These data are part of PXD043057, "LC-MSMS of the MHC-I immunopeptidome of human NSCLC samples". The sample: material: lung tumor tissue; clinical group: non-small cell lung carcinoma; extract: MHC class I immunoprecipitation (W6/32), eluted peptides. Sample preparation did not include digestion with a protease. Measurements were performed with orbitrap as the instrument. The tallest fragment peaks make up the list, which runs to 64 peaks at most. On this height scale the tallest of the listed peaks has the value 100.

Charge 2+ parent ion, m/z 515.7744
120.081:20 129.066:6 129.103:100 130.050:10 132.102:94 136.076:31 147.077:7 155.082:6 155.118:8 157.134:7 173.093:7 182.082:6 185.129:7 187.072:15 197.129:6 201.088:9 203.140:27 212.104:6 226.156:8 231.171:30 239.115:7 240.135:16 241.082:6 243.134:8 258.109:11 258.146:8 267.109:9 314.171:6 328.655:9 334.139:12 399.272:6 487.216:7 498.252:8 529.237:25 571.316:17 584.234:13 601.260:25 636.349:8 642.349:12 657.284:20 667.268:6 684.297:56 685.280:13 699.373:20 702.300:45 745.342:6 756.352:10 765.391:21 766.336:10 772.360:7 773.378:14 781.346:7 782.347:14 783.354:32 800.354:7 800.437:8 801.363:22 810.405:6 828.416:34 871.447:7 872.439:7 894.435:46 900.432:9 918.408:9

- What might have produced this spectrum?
  1. KEIEAAGEAL, probability 99%

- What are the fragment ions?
  132.102: y1; 828.416: b8; 203.140: y2; 699.373: b7; 571.316: b5; 240.135: b2-H2O; 642.349: b6; 258.109: AGE internal; 258.146: b2; 185.129: y2-H2O; 314.171: y3-H2O; 810.405: b8-H2O